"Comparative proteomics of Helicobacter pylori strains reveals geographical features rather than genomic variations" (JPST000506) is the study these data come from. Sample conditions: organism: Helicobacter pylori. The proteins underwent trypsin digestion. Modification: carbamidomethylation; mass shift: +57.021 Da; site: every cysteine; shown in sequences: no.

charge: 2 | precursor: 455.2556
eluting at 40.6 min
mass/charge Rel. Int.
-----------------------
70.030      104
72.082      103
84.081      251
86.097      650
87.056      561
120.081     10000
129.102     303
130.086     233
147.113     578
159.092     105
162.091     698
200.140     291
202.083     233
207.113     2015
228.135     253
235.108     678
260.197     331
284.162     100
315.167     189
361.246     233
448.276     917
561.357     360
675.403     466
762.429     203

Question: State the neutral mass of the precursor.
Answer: It comes to 908.497 Da, via (m/z − 1.00728) × 2.

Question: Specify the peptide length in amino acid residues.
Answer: 8 residues long.

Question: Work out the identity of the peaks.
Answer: y1 at 147.11, y2 at 260.20, y3 at 361.25, y4 at 448.28, y5 at 561.36, y6 at 675.40, y7 at 762.43, b2 at 235.11, y1-H2O at 129.10, y1-NH3 at 130.09, a2 at 207.11, int. NI-CO at 200.14, int. SN at 202.08, int. NI at 228.14, int. SNI at 315.17, immonium K-NH3 at 84.08, immonium L/I at 86.10, immonium N at 87.06, immonium F at 120.08

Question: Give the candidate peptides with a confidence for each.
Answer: FSNISTLK, 0.99